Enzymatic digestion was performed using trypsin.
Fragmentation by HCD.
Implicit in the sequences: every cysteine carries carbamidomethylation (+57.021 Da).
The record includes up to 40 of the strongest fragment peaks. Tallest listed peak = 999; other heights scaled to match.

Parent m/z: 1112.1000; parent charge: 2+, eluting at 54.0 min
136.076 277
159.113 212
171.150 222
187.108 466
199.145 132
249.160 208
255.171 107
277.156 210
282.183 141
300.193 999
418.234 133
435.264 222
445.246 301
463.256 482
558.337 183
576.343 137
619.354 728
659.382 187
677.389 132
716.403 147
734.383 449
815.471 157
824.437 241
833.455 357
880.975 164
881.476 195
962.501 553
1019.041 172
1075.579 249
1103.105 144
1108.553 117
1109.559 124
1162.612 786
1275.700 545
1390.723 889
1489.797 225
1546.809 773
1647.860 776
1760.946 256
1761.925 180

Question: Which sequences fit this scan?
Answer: SVLYLTGVDISLEVDTGRTGK [very high]

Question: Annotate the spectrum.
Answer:
| m/z | ion |
|---|---|
| 136.076 | Imm-Y |
| 159.113 | a2 |
| 187.108 | b2 |
| 249.160 | int(LY-28) |
| 277.156 | int(LY) |
| 282.183 | b3-18 |
| 300.193 | b3 |
| 435.264 | a4 |
| 445.246 | b4-18 |
| 463.256 | b4 |
| 558.337 | b5-18 |
| 576.343 | b5 |
| 619.354 | y6 |
| 659.382 | b6-18 |
| 677.389 | b6 |
| 716.403 | b7-18 |
| 734.383 | y7 |
| 815.471 | b8-18 |
| 824.437 | y16(2+) |
| 833.455 | y8 |
| 880.975 | y17(2+) |
| 881.476 | y17(2+) M+1 |
| 962.501 | y9 |
| 1019.041 | y19(2+) |
| 1075.579 | y10 |
| 1103.105 | prec-18(2+) |
| 1162.612 | y11 |
| 1275.700 | y12 |
| 1546.809 | y15 |
| 1647.860 | y16 |
| 1760.946 | y17 |